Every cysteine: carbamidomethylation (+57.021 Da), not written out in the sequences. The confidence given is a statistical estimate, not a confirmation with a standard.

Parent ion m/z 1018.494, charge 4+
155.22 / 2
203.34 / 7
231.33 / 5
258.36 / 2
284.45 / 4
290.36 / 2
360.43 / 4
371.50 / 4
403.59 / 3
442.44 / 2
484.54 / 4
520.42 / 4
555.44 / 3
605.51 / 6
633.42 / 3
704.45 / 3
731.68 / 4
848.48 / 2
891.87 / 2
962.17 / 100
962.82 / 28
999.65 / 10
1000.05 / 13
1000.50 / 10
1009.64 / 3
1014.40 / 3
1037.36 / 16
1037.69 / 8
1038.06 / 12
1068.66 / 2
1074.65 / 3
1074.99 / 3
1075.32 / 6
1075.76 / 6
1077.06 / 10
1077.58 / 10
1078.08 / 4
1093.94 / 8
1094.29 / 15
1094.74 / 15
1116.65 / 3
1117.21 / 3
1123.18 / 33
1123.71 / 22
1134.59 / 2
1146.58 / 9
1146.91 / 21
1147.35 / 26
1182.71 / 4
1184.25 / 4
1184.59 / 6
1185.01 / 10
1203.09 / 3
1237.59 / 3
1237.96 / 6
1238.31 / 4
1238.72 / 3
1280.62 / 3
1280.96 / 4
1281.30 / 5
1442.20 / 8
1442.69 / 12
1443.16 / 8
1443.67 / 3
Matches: {"VMECLASGILLPGGPGLHDPCERDPTDALSYMTIQQK picked at isotope +1": "40%"}
Annotation:
mz,ion
633.42,b5
704.45,b6
848.48,b8
962.17,y26^3+
1037.36,y28^3+
1074.65,b10
1077.06,y18^2+
1094.29,y30^3+
1123.18,y31^3+
1134.59,y19^2+
1146.91,y32^3+
1182.71,y10
1203.09,y20^2+
1442.20,y26^2+

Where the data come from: This sample is of Homo sapiens origin. Proteins were cut into peptides with trypsin. Instrument: Orbitrap Fusion Lumos, HCD. MS2 resolution: low (0.5 m/z tolerance).